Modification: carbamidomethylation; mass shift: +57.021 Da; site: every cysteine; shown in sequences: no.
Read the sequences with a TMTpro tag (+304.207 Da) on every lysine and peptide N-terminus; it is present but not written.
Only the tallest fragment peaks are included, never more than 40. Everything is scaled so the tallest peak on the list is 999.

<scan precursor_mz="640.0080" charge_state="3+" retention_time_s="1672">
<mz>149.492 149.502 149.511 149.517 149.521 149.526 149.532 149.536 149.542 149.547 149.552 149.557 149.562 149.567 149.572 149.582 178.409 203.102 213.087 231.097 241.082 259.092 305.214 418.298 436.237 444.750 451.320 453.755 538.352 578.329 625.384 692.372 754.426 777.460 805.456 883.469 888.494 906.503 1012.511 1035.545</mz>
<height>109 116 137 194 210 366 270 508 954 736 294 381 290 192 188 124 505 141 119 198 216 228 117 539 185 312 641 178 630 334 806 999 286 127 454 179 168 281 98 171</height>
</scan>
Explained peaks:
451.320  y1
538.352  y2
625.384  y3
754.426  y4
883.469  y5
1012.511  y6
418.298  b1
578.329  b2
692.372  b3
805.456  b4
906.503  b5
1035.545  b6
888.494  b5-H2O
777.460  a4
203.102  int(TE-CO)
213.087  int(TE-H2O)
231.097  int(TE)
241.082  int(EE-H2O)
259.092  int(EE)
305.214  cleaved tag
Peptide: ICNLTEEESSK
Estimated confidence: 99%
Mods: only the fixed ones; Chemical formula: C68[13C]14H138N16[15N]4O29S; Theoretical neutral mass: 1917.0010 Da; Intensity explained: 52%; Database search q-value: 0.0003; Protein's organism: Homo sapiens; Order not shown by the fragments: none

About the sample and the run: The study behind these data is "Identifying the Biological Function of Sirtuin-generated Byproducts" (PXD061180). In terms of species, the sample is from Homo sapiens. Sample conditions: strain: HCT116; material: cell lysate; extract: soluble fraction after 48-58 °C heat gradient; multiplexed treatments: water control, O-acetyl-ADP-ribose, ADP-ribose, nicotinamide, NAD, AMP (1 mM each). Digest: trypsin. These are HCD spectra acquired on Orbitrap Fusion Lumos.